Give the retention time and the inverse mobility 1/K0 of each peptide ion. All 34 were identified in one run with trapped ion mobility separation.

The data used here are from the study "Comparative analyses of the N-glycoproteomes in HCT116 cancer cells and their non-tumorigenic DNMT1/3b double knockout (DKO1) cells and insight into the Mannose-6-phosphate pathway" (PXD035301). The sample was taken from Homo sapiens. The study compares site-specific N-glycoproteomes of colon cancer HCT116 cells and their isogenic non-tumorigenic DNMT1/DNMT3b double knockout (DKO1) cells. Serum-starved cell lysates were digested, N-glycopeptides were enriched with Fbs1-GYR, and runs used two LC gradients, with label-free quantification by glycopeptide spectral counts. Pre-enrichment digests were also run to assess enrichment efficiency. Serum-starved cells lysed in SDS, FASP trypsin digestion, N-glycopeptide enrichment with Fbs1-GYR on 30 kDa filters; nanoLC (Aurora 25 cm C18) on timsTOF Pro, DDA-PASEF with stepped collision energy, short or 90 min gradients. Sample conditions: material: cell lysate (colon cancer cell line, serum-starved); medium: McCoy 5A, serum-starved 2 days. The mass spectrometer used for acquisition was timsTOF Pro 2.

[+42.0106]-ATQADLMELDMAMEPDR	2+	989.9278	49.1	1.240
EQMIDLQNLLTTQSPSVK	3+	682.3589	44.4	0.953
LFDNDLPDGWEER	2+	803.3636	37.2	1.038
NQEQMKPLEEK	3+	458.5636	9.5	0.812
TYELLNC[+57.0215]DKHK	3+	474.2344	11.6	0.747
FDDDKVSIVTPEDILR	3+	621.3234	39.7	0.844
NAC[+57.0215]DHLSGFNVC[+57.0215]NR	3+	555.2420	19.4	0.826
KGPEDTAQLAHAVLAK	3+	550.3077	22.7	0.855
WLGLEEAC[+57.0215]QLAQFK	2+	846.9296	45.0	1.107
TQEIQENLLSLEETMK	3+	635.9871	41.3	0.882
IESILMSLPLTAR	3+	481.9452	46.2	0.838
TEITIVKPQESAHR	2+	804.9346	14.3	1.061
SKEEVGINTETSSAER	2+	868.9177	12.0	1.063
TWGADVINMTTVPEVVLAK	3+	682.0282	49.6	0.947
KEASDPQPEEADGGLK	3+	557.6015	11.3	0.853
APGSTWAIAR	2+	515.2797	19.6	0.848
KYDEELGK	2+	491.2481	7.1	0.855
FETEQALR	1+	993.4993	12.7	1.121
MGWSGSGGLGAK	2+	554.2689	20.5	0.885
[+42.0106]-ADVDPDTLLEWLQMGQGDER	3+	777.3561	53.2	0.943
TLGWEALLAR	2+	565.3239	41.4	0.893
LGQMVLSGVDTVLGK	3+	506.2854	41.3	0.844
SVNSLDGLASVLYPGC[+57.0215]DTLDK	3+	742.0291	47.0	0.909
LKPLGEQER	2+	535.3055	8.3	0.899
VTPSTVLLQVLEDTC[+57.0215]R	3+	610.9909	50.3	0.841
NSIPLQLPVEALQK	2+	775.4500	41.6	1.055
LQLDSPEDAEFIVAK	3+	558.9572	38.0	0.864
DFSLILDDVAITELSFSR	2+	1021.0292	53.2	1.212
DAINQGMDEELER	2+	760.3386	25.0	1.028
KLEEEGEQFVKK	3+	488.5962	12.9	0.774
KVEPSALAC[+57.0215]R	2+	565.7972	10.4	0.915
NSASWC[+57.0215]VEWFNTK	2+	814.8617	38.5	1.059
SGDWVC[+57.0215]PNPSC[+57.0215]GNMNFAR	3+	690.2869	31.2	0.882
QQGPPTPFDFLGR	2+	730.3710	42.4	0.982